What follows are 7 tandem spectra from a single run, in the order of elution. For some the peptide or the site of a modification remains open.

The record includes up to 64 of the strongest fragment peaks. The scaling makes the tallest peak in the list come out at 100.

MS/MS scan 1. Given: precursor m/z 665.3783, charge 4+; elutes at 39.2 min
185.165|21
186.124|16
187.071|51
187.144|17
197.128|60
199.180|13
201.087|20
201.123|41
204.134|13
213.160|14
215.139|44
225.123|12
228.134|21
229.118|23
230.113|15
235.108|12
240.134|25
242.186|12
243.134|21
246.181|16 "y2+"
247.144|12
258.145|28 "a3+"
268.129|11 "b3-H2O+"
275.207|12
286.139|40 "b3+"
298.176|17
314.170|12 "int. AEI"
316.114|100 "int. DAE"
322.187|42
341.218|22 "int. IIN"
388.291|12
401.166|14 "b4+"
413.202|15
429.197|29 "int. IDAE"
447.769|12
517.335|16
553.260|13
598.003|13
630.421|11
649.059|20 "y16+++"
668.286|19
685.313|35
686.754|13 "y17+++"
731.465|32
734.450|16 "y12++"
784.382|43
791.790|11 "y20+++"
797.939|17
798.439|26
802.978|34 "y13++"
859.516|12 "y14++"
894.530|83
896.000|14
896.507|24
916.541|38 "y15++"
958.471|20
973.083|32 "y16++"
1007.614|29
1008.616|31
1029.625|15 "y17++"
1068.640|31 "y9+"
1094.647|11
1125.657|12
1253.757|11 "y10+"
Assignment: DGIDAEIINIHTIK(+57.02)PIDRELVVK
Assignment confidence: about even
Lower-ranked matches: DGIDAEIINIHTIKPIDRE(+57.02)LVVK (less likely)
The peaks do not settle the modification site.
Neutral mass: 2657.484 Da

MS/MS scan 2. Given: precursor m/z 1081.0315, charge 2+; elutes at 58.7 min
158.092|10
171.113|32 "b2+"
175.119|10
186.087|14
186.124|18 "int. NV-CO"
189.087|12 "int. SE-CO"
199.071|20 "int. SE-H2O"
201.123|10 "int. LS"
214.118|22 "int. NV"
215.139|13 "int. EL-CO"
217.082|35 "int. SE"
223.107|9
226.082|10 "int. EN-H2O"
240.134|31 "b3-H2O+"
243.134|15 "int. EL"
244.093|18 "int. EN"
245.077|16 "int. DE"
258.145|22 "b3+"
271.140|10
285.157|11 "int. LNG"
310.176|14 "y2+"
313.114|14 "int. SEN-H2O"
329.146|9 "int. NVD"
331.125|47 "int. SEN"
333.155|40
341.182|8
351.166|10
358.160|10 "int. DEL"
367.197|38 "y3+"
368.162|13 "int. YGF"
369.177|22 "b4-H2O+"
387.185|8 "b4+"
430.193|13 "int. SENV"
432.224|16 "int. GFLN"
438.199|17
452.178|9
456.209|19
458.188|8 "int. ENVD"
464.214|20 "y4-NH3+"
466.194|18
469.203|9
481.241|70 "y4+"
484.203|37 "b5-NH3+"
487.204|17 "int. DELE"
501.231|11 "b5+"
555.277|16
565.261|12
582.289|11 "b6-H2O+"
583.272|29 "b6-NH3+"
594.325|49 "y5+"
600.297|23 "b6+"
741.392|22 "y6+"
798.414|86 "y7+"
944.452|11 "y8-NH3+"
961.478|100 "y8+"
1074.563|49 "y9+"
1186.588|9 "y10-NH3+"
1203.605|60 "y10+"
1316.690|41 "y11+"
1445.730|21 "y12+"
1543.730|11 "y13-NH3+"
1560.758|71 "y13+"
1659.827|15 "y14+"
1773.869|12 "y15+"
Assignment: GLSENVDELEIYGFLNGYK picked at isotope +1
Assignment confidence: almost certain
Mods: none | Calculated mass: 2159.0423 Da | Bonds covered: 16 of 18 | Neutral mass: 2160.048 Da (M+1 peak)

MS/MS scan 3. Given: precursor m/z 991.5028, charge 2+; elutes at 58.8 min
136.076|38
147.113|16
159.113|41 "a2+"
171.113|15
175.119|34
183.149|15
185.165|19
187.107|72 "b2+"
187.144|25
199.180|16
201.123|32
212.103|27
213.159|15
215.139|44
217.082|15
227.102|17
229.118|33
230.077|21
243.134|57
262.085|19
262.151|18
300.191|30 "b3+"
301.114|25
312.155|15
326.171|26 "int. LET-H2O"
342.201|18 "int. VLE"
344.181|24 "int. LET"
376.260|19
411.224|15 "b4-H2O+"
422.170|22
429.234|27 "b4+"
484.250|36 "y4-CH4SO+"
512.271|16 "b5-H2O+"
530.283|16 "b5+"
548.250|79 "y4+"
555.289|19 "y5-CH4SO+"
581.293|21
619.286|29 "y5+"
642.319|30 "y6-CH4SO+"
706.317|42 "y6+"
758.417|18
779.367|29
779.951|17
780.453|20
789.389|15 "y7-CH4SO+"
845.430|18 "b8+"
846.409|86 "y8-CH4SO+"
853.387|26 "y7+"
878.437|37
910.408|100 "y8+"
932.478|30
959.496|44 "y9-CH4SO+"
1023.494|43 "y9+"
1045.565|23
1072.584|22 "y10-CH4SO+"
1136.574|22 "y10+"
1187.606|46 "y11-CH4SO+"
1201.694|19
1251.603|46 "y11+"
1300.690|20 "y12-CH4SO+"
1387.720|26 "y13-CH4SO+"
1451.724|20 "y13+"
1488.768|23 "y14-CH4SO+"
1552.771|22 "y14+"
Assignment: SVLETSIDLLGFSAPERM(+15.99) picked at isotope +1
Assignment confidence: almost certain
Mods: oxidation on M18 | Calculated mass: 1979.9874 Da | Bonds covered: 12 of 17 | Taxon: Roseburia intestinalis | Neutral mass: 1980.991 Da (M+1 peak)

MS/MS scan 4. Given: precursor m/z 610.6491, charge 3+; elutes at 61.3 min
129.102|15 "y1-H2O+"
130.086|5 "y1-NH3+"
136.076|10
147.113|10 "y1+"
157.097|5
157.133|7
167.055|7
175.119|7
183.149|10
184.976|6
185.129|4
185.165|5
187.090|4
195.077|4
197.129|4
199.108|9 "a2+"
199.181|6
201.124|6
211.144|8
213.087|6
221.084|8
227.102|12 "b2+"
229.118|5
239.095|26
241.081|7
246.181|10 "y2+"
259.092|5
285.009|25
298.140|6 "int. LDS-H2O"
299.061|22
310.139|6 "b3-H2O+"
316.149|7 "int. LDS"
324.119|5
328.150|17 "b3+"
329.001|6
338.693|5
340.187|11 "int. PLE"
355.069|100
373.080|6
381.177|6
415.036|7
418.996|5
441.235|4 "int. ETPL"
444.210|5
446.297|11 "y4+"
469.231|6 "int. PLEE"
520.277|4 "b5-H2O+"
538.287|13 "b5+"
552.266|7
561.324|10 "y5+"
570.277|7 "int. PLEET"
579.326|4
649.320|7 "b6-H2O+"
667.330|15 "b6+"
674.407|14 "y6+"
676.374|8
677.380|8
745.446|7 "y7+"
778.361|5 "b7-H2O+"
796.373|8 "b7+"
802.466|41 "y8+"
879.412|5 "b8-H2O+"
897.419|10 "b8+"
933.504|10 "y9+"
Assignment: PETPLEETMGALDSIVK
Assignment confidence: almost certain
Mods: none | Calculated mass: 1828.9128 Da | Precursor mass error: +6.9 ppm | Bonds covered: 13 of 16 | Taxon: Roseburia intestinalis | Neutral mass: 1828.925 Da

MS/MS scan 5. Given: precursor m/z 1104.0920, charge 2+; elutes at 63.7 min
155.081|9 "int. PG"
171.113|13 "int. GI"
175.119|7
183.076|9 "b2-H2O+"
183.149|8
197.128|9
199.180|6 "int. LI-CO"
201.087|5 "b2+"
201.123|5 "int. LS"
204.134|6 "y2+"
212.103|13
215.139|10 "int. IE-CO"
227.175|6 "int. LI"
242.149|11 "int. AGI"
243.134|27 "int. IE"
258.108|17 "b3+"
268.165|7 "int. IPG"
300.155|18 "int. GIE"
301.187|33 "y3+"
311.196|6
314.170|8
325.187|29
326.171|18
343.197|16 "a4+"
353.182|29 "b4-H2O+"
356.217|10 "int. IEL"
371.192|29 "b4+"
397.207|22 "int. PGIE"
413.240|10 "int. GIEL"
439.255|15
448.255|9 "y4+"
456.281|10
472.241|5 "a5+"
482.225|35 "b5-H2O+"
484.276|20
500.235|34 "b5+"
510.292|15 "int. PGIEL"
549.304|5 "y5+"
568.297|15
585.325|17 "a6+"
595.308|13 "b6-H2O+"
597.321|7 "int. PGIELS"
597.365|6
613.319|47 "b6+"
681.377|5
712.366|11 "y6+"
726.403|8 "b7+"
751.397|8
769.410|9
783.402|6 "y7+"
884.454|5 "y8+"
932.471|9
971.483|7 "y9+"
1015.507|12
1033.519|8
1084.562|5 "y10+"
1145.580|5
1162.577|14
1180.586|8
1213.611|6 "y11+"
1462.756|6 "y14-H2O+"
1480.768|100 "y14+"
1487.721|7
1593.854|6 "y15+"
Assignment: EAGIELIPGIELSTAYTFPGK picked at isotope +1
Assignment confidence: almost certain
Mods: none | Calculated mass: 2205.1569 Da | Bonds covered: 16 of 20 | Neutral mass: 2206.169 Da (M+1 peak)

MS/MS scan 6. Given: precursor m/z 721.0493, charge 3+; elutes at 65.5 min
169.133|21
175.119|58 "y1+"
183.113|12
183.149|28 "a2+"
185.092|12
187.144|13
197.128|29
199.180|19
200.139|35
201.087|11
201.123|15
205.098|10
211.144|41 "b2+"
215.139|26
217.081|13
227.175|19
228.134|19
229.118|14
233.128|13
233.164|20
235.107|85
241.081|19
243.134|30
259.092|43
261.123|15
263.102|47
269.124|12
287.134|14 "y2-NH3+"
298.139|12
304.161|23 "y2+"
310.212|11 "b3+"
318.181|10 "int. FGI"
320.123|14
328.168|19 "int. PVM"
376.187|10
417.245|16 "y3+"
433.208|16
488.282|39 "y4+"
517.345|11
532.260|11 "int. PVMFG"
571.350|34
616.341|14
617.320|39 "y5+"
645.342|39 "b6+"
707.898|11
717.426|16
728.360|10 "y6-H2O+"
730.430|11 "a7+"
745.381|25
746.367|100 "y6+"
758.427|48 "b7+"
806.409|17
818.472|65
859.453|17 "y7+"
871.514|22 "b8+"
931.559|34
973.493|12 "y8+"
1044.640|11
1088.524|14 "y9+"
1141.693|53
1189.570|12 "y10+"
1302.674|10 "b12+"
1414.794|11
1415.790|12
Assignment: IPVMFGILTTDNIEQ(+0.98)AIER
Assignment confidence: almost certain
Mods: deamidation on Q15 | Calculated mass: 2160.1137 Da | Precursor mass error: +5.7 ppm | Bonds covered: 15 of 18 | Taxon: Roseburia intestinalis | Neutral mass: 2160.126 Da

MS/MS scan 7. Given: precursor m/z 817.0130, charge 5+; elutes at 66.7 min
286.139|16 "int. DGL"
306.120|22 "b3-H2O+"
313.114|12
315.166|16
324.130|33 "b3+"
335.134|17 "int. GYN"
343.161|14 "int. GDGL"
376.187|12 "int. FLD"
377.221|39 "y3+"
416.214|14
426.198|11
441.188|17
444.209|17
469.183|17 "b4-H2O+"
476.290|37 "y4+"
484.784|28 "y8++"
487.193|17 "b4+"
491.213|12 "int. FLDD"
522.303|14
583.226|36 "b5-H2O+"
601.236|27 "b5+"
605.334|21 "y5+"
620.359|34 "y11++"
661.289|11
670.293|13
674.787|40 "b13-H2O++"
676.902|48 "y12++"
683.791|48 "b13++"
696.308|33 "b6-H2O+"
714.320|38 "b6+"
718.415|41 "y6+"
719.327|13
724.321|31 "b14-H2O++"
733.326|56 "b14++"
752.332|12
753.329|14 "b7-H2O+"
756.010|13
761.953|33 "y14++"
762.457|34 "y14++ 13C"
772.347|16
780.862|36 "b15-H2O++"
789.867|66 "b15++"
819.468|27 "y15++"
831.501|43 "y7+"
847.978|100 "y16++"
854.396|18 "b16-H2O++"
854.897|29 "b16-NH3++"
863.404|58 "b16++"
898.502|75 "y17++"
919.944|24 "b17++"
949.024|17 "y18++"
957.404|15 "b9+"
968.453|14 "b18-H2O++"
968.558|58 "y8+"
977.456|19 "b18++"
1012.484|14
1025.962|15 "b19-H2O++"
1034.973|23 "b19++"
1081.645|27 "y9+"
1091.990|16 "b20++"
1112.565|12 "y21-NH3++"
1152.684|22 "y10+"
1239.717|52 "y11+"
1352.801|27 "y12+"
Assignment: EHGYNIGGEQSGHVIFLDDNTTGDGLLSALHLLEVMVK picked at isotope +2
Assignment confidence: almost certain
Mods: none | Calculated mass: 4078.0106 Da | Bonds covered: 27 of 37 | Taxon: Roseburia intestinalis | Neutral mass: 4080.029 Da (M+2 peak)

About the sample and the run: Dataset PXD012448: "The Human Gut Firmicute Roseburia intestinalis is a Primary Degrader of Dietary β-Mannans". Organism: Roseburia intestinalis L1-82. Recorded for this sample: strain: L1-82; genome: PRJNA30005; medium: YCFA with 0.5% glucose; time: mid-exponential phase. Digestion: trypsin. The instrument in this experiment was Q Exactive; ions were fragmented by HCD.